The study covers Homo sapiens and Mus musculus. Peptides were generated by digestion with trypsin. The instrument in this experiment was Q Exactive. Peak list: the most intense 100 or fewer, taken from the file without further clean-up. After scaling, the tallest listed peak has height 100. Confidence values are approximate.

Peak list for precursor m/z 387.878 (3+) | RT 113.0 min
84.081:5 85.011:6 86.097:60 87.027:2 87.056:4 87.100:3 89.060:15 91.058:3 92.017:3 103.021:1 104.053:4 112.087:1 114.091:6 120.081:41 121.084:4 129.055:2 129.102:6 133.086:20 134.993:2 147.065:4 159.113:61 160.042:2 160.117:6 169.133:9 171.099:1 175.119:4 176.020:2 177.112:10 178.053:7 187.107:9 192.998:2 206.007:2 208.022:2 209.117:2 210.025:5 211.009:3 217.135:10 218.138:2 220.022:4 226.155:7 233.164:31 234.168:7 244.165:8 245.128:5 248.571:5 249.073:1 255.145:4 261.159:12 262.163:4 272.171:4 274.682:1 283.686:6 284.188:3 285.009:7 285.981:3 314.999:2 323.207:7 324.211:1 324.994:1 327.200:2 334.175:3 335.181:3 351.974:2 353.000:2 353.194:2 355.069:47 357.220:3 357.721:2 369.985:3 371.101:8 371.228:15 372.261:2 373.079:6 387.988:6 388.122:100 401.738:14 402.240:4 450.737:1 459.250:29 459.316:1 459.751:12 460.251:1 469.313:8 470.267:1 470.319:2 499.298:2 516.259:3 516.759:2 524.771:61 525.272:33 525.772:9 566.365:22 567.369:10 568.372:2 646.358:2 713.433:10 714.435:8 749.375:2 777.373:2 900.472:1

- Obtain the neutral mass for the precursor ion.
  It is 1160.612 Da, since (m/z − 1.00728) × 3 gives that value.

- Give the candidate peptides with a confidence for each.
  IMDRFNLPR, very high

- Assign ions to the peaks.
  86.097 imm(L/I)
87.056 imm(N)
87.100 imm(L/I) M+1
104.053 imm(M)
112.087 imm(R-NH3)
120.081 imm(F)
121.084 imm(F) M+1
175.119 y1
217.135 a2
218.138 a2 M+1
245.128 b2
255.145 y2-NH3
272.171 y2
401.738 y6 2+
402.240 y6 2+ M+1
450.737 y7-NH3 2+
459.250 y7 2+
459.751 y7 2+ M+1
460.251 y7 2+ M+2
499.298 y4
516.259 b4
524.771 y8 2+
525.272 y8 2+ M+1
525.772 y8 2+ M+2
749.375 a6
777.373 b6
900.472 y7-NH3

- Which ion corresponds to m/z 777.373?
  m/z 777.373 corresponds to b6, i.e. the first 6 residues (IMDRFN), charge 1+.

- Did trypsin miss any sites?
  1 missed: after R4.

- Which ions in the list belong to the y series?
  y1, y2, y4, y6, y7 and y8.